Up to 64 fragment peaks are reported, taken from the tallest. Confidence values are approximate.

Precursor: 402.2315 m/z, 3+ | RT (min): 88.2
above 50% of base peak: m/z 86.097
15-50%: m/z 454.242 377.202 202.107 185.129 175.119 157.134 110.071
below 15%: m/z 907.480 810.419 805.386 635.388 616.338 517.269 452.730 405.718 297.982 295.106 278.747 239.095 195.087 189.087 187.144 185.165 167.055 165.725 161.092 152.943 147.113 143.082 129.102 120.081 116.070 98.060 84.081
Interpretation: LALPGHVNLDR (99%)
Modified residues: none | Error: +0.2 ppm | Explained intensity: 63% | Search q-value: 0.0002 | Protein match: Farnesyl pyrophosphate synthase (fdps-1, O62336) | Organism: Caenorhabditis elegans
Marked peaks: 86.097 is imm. L/I, 454.242 is y8^2, 157.134 is a2, 110.071 is imm. H, 377.202 is y6^2, 185.129 is b2, 175.119 is y1, 616.338 is y5, 810.419 is y7, 517.269 is y4, 907.480 is y8, 405.718 is y7^2, 195.087 is int GH

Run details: Sample origin: Caenorhabditis elegans. Conditions of this sample: material: whole animals, neuronal proteins labelled by TurboID; genotype: pkc-1(nj3) loss of function; pan-neuronal TurboID; time: young adult; extract: streptavidin-enriched proteins, total peptides. Protease: trypsin. Spectra were acquired by HCD fragmentation; the instrument was Q Exactive HF.